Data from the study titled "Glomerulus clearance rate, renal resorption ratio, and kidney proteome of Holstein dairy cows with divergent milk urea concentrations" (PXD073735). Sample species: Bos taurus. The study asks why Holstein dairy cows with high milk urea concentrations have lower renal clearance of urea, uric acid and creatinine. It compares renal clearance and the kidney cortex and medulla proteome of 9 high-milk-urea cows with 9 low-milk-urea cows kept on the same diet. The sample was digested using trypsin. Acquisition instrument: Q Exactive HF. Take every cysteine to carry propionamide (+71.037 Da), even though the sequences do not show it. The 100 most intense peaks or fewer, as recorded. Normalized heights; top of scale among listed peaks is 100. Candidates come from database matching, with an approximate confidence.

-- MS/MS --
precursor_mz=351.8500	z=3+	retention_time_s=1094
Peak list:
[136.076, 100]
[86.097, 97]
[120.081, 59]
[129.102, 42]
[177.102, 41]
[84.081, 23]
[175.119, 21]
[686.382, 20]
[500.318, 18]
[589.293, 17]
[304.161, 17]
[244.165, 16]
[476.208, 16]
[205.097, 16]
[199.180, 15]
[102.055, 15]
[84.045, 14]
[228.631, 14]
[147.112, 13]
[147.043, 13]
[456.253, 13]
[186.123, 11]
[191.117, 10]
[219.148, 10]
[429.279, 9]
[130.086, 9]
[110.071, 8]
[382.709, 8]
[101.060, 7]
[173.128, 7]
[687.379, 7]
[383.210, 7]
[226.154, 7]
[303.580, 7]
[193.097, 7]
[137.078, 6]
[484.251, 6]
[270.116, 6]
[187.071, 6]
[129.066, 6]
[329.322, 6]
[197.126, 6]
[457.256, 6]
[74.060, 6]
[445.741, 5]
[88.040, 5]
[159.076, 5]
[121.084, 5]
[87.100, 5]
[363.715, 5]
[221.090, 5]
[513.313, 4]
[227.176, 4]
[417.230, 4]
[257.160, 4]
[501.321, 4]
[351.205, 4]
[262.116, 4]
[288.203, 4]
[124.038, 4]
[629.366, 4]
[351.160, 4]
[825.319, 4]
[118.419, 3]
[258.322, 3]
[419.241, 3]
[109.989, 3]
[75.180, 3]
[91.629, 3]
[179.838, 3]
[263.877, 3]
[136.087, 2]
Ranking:
* YGFGEAGKPK, probability 0.99
Elemental formula: C49H72N12O14
Monoisotopic mass: 1052.5291 Da
Matched intensity: 46%
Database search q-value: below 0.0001
Neutral mass: 1052.528 Da
Ions assigned: [(74.060, "y1++"), (84.045, "imm E-H2O"), (84.081, "imm K-NH3"), (102.055, "imm E"), (120.081, "imm F"), (121.084, "imm F M+1"), (129.102, "y1-H2O+"), (130.086, "y1-NH3+"), (136.076, "imm Y"), (137.078, "imm Y M+1"), (147.112, "y1+"), (193.097, "a2+"), (221.090, "b2+"), (226.154, "y2-H2O+"), (244.165, "y2+"), (257.160, "internal-AGK"), (262.116, "internal-GFG"), (417.230, "y8++"), (429.279, "y4+"), (445.741, "y9++"), (500.318, "y5+"), (501.321, "y5+ M+1"), (629.366, "y6+"), (686.382, "y7+")]